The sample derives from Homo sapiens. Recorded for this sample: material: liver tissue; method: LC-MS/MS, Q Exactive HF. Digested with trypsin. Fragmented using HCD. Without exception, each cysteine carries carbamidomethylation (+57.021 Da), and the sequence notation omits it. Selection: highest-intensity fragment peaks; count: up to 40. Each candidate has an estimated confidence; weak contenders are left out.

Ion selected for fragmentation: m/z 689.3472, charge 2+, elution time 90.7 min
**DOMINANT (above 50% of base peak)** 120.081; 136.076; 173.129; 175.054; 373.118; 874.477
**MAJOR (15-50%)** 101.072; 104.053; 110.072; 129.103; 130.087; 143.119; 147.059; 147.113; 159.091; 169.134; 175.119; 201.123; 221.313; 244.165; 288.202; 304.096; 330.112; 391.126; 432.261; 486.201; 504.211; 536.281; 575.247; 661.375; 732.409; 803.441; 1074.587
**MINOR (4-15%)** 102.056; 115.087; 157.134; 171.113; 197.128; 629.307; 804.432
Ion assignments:
147.113  y1
432.261  y3
661.375  y5
732.409  y6
803.441  y7
874.477  y8
1074.587  y10
175.054  b1
304.096  b2
391.126  b3
504.211  b4
575.247  b5
129.103  y1-H2O
130.087  y1-NH3
373.118  b3-H2O
486.201  b4-H2O
147.059  a1
173.129  int(SI-CO)
201.123  int(SI)
101.072  imm(Q)
102.056  imm(E)
104.053  imm(M)
159.091  imm(W)
Rank 1: [+43.0058]-MESIAAATQWVK
Assignment confidence: very high
Modifications: carbamylation on the N-terminus | Elemental formula: C60H96N16O19S | Error: +2.9 ppm | Explained intensity: 64% | Backbone bonds with an ion: 9 of 11 | Source protein: 17-beta-hydroxysteroid dehydrogenase type 6 (HSD17B6, O14756) | Organism: Homo sapiens | Measured neutral mass: 1376.680 Da